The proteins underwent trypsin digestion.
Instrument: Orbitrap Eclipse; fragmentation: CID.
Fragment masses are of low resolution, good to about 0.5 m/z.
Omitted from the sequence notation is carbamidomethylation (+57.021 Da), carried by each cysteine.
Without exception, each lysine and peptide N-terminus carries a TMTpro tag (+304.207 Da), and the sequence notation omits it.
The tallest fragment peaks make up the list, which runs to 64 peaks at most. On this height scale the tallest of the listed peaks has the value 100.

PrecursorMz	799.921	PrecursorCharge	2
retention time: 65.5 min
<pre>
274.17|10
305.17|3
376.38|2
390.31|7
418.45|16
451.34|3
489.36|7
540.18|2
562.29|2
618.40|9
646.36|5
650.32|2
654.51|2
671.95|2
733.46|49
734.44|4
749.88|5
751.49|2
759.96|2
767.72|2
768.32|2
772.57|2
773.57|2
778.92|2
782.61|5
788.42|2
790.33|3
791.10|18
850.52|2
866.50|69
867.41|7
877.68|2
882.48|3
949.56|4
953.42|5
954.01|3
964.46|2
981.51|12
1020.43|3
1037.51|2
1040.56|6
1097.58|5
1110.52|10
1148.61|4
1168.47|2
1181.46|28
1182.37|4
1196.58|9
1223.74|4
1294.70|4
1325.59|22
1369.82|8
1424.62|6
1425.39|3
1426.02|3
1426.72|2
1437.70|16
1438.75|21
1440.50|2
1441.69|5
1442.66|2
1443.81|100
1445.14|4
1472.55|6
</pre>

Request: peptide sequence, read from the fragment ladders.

The precursor has m/z 799.921 and charge 2+, which gives a neutral mass of 1597.827 Da.

y fragments, read from the C-terminus, starting with one water and one proton (19.018):
y2 274.17: +255.15 = maybe R + V; order not shown
y(n) 646.36: +372.19 = a mass that would fit W + W
y(n) 866.50: +220.14 = maybe G + Y; order not shown
y(n) 981.51: +115.01 = D
y(n) 1110.52: +129.01 = E
y(n) 1181.46: +70.94 = A
From the final y ion to the full peptide (MH+): 417.37 = L/I with the terminal +304.21

The b ladder begins at 1.007 (a proton) and is read from the N-terminus:
b1 418.45: +417.44 = L/I with the terminal +304.21
b2 489.36: +70.91 = A
b3 618.40: +129.04 = E
b4 733.46: +115.06 = D
b5 790.33: +56.87 = G
b6 953.42: +163.09 = Y
b7 1040.56: +87.14 = S
b8 1097.58: +57.02 = G
b9 1196.58: +99.00 = V
b10 1325.59: +129.01 = E
b11 1424.62: +99.03 = V
Interval from the last b ion to the full peptide (MH+ less H2O): 156.20 = R

Peptide matched to the spectrum: LAEDGYSGVEVR, computed mass 1597.827 Da. The steps do not tell L from I, so the letters chosen there are not shown by the ladders.

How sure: almost certain, 99%
What each peak is:
274.17  y2 +VR
646.36  y6
866.50  y8 +GY
981.51  y9 +D
1110.52  y10 +E
1181.46  y11 +A
418.45  b1 +L
489.36  b2 +A
618.40  b3 +E
733.46  b4 +D
790.33  b5 +G
953.42  b6 +Y
1040.56  b7 +S
1097.58  b8 +G
1196.58  b9 +V
1325.59  b10 +E
1424.62  b11 +V
964.46  y9-NH3
772.57  b5-H2O
390.31  a1
791.10  precursor-H2O²⁺
734.44  b4+i
867.41  y8+i
1182.37  y11+i